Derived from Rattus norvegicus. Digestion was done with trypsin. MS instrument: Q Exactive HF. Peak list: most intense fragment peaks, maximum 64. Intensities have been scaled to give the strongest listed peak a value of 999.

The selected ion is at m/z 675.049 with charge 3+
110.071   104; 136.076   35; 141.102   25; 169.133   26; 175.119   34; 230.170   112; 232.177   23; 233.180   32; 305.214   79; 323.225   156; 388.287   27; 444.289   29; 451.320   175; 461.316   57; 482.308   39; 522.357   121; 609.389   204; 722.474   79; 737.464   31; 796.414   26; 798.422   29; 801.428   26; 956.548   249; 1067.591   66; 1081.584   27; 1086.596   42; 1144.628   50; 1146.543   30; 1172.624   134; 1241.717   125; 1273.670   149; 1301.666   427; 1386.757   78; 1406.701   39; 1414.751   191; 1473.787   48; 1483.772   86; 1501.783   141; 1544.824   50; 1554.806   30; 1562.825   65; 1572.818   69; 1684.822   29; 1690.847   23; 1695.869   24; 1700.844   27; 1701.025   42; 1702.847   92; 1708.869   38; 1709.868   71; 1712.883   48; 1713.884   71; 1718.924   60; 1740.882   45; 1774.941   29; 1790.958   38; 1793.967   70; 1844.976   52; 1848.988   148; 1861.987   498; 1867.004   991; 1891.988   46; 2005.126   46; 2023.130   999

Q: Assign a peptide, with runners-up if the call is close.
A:
1. (tmtpro)-RPPVSDSEELSAK(tmtpro), 99%

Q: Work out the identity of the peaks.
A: y1 = 451.320, y2 = 522.357, y3 = 609.389, y4 = 722.474, y7 = 1067.591, y12 = 1562.825, b1 = 461.316, b6 = 956.548, b8 = 1172.624, b9 = 1301.666, b10 = 1414.751, b11 = 1501.783, b12 = 1572.818, y12-H2O = 1544.824, b4-NH3 = 737.464, b11-H2O = 1483.772, b12-H2O = 1554.806, a8 = 1144.628, a9 = 1273.670, a10 = 1386.757, a11 = 1473.787, prec = 2023.130, cleaved tag = 305.214